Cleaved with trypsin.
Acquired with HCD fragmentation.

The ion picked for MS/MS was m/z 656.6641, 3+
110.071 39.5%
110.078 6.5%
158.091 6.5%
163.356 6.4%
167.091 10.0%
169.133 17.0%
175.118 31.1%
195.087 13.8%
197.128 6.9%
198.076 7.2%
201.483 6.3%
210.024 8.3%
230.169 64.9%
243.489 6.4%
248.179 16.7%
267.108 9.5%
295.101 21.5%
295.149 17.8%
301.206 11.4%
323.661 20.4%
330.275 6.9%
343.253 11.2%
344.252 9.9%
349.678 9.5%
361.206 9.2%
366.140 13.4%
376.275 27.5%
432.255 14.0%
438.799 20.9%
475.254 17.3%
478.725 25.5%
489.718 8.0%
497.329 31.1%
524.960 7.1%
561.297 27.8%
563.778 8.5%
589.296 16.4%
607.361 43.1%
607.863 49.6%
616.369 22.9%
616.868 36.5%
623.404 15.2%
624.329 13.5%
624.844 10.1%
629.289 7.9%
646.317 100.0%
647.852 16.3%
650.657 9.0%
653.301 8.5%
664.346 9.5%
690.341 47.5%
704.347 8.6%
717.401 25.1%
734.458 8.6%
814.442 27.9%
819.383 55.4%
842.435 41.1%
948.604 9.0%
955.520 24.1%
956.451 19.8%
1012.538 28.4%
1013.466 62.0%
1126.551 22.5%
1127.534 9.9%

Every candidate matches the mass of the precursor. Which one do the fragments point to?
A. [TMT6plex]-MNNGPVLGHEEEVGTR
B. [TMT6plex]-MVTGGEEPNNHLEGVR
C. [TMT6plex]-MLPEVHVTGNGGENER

Selected: A, [TMT6plex]-MNNGPVLGHEEEVGTR. In terms of matched b and y ions, the counts are 18 for A, 4 for B and 2 for C.

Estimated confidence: secure, 99%
Labelled peaks:
- 175.118: y(1)
- 432.255: y(4)
- 561.297: y(5)
- 690.341: y(6)
- 819.383: y(7)
- 956.451: y(8)
- 478.725: y(8)(2+)
- 1013.466: y(9)
- 1126.551: y(10)
- 563.778: y(10)(2+)
- 361.206: b(1)
- 475.254: b(2)
- 589.296: b(3)
- 646.317: b(4)
- 842.435: b(6)
- 955.520: b(7)
- 1012.538: b(8)
- 704.347: b(11)(2+)
- 158.091: y(1)-NH3
- 629.289: b(4)-NH3
- 814.442: a(6)
- 650.657: precursor-H2O(3+)
- 167.091: int. GH-CO
- 169.133: int. PV-CO
- 195.087: int. GH
- 197.128: int. PV
- 267.108: int. HE
- 110.071: imm(H)
- 230.169: tag ion